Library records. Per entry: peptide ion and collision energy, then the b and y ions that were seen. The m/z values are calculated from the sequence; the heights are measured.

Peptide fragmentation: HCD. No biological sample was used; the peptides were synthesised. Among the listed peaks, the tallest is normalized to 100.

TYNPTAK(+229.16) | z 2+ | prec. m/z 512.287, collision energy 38
265.12 <30> (b2)
323.21 <39> (y4++)
376.28 <41> (y1)
379.16 <5> (b3)
380.23 <2> (y5++)
447.31 <50> (y2)
548.36 <37> (y3)
645.41 <100> (y4)
759.46 <16> (y5)

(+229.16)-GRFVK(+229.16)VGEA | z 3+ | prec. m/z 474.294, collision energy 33
219.10 <17> (y2)
222.15 <100> (b2++)
276.12 <35> (y3)
295.68 <17> (b3++)
375.19 <22> (y4)
523.85 <26> (b5++)
689.43 <26> (b4)
732.45 <52> (y5)

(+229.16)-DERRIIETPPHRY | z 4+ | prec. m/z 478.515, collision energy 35
182.08 <5> (y1)
262.82 <4> (b4+++)
286.65 <7> (y4++)
335.18 <20> (y5++)
338.18 <3> (y2)
345.20 <100> (b1)
381.22 <17> (b7+++)
393.72 <5> (b4++)
414.90 <11> (b8+++)
447.26 <7> (b9+++)
450.27 <5> (b5++)
475.24 <14> (y3)
479.94 <13> (y11+++)
522.95 <92> (y12+++)
571.33 <13> (b7++)
572.29 <61> (y4)
577.33 <5> (b12+++)
621.85 <4> (b8++)
669.35 <24> (y5)
770.39 <4> (y6)

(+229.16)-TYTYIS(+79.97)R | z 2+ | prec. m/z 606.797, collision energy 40
175.12 <26> (y1)
331.22 <37> (b1)
494.28 <33> (b2)
595.33 <100> (b3)
758.39 <54> (b4)
871.48 <7> (b5)

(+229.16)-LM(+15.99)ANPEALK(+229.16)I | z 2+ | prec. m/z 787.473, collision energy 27
343.25 <58> (b1)
489.36 <38> (y2)
490.29 <21> (b2)
561.33 <17> (b3)
602.44 <12> (y3)
673.48 <29> (y4)
675.37 <58> (b4)
721.93 <100> (b9++)
802.52 <4> (y5)
899.58 <71> (y6)
972.50 <8> (b7)
1013.62 <21> (y7)
1084.66 <17> (y8)
1231.69 <12> (y9)

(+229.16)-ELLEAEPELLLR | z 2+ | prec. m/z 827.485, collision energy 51
175.12 <62> (y1)
288.20 <9> (y2)
359.21 <100> (b1)
401.29 <4> (y3)
435.26 <1> (y7++)
472.30 <52> (b2)
514.37 <10> (y4)
585.38 <29> (b3)
714.42 <40> (b4)
740.47 <8> (y6)
785.46 <16> (b5)
914.50 <10> (b6)
940.55 <1> (y8)

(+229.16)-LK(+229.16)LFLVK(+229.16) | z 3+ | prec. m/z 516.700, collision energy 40
343.25 <32> (b1)
350.76 <55> (b2++)
376.28 <79> (y1)
407.30 <57> (b3++)
475.34 <68> (y2)
480.84 <100> (b4++)
537.38 <59> (b5++)
586.91 <23> (b6++)
588.43 <53> (y3)
603.42 <34> (y6++)
700.51 <13> (b2)
735.50 <45> (y4)
813.60 <11> (b3)
848.58 <31> (y5)
960.66 <19> (b4)
1073.75 <14> (b5)
1172.82 <5> (b6)
1205.84 <2> (y6)

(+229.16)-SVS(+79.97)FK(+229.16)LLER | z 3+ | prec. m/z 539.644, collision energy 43
175.12 <100> (y1)
304.16 <8> (y2)
317.20 <23> (b1)
416.27 <9> (b2)
417.25 <8> (y3)
444.30 <3> (y5++)
517.83 <9> (y6++)
530.33 <9> (y4)
544.30 <4> (b5++)
600.84 <1> (b6++)
657.39 <1> (b7++)